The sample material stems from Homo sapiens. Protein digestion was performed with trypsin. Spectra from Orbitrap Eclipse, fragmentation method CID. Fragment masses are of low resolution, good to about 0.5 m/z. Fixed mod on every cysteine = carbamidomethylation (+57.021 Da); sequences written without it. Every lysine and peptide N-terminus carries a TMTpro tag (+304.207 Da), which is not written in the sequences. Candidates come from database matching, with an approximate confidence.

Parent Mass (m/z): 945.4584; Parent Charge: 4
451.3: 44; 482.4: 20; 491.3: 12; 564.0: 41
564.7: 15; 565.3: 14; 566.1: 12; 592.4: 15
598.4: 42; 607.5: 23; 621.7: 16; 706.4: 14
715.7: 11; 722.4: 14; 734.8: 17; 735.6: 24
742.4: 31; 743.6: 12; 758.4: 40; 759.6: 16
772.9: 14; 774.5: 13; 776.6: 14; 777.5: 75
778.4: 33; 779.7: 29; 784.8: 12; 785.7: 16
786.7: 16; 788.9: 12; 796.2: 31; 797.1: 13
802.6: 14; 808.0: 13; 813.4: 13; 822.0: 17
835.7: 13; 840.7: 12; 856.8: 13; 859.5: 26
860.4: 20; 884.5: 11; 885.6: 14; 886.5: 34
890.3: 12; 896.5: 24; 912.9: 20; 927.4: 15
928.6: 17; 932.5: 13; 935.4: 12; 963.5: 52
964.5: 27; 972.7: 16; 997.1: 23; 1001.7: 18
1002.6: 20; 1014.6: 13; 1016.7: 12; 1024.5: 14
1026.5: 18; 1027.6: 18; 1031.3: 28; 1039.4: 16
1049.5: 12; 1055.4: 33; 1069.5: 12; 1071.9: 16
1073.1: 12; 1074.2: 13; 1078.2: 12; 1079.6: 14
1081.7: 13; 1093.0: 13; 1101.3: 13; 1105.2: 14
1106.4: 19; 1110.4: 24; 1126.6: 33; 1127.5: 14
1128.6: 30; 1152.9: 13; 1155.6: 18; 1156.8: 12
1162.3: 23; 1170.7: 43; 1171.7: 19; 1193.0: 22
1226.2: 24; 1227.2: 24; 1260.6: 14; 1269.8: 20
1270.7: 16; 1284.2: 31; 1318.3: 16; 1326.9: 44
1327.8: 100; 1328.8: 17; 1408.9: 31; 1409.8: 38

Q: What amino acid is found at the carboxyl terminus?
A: Lysine, symbol K.

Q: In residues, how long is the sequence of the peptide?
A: Peptide length = 27 residues.

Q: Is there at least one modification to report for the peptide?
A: No, nothing to report.

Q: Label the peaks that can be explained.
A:
m/z 451.3: y1
m/z 491.3: b2
m/z 564.0: b8^2+
m/z 592.4: b3
m/z 598.4: y2
m/z 706.4: b5
m/z 758.4: y3
m/z 777.5: b6
m/z 778.4: b6 13C
m/z 886.5: y4
m/z 963.5: b7
m/z 964.5: b7 13C
m/z 1014.6: y5
m/z 1031.3: y14^2+
m/z 1126.6: b8
m/z 1127.5: b8 13C
m/z 1128.6: y6
m/z 1155.6: b18^2+
m/z 1162.3: y16^2+
m/z 1226.2: y17^2+
m/z 1269.8: b20^2+
m/z 1326.9: y19^2+
m/z 1408.9: y20^2+

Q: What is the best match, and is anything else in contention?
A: SVTGGAWYSDQDFESEFVEVLNQQCFK - 0.99

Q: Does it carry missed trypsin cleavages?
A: Count: 0.

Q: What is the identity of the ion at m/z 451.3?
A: The peak at m/z 451.3 comes from y1, that is, the last residue (K), charge 1+.

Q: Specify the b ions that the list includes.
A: b2, b3, b5, b6, b7, b8, b18 and b20.